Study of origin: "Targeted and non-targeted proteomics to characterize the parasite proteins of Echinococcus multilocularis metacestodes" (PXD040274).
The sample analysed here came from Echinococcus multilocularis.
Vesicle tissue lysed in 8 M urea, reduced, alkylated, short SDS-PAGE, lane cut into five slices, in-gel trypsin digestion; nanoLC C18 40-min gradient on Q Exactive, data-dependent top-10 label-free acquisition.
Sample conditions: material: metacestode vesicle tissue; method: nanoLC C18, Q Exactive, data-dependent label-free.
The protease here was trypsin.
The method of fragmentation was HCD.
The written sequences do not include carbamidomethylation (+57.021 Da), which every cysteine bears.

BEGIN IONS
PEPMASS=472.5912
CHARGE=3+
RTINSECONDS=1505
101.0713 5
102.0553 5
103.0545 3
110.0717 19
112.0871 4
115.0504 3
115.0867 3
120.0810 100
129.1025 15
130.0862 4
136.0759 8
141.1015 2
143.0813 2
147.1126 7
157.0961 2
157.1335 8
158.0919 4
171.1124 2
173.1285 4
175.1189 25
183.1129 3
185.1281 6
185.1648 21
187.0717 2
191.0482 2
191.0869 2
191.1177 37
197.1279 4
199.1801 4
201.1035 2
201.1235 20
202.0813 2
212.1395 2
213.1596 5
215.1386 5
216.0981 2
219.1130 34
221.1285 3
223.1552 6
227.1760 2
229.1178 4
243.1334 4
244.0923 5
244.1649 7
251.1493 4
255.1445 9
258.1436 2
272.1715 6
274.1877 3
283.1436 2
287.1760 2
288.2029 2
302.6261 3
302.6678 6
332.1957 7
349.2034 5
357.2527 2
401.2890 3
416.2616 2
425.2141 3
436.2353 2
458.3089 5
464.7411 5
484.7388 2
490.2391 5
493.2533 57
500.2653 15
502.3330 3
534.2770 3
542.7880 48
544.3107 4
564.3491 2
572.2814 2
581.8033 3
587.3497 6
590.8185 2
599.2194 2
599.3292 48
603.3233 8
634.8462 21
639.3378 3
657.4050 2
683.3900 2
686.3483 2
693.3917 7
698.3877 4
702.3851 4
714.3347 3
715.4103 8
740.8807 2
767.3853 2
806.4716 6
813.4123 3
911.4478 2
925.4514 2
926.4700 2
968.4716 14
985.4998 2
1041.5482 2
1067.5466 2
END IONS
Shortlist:
  FALVGGSQRPMPR | 0.99
Chemical formula: C62H102N20O16S; Mass error: +1.0 ppm; Share of listed intensity explained: 67%; Bonds covered: 9 of 12; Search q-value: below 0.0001; From protein: Transglutaminase (EmuJ_000765200, A0A068Y6E9); Precursor neutral mass: 1414.752 Da
Fragment annotation: y1+ at 175.1189, y2+ at 272.1715, y4+ at 500.2653, y7++ at 436.2353, y8++ at 464.7411, y9+ at 985.4998, y9++ at 493.2533, y10++ at 542.7880, y11++ at 599.3292, y12++ at 634.8462, b2+ at 219.1130, b3+ at 332.1957, y1-NH3+ at 158.0919, y2-NH3+ at 255.1445, y5-NH3+ at 639.3378, y8-NH3+ at 911.4478, y9-NH3+ at 968.4716, y9-NH3++ at 484.7388, y10-NH3+ at 1067.5466, y10-NH3++ at 534.2770, y11-NH3++ at 590.8185, b2-H2O+ at 201.1035, a2+ at 191.1177, int(GG) at 115.0504, int(VG-CO) at 129.1025, int(VG) at 157.0961, int(AL-CO) at 157.1335, int(AL) at 185.1281, int(LV-CO) at 185.1648, int(GGS) at 202.0813, int(LV) at 213.1596, int(SQ) at 216.0981, imm(Q) at 101.0713, imm(R-NH3) at 112.0871, imm(F) at 120.0810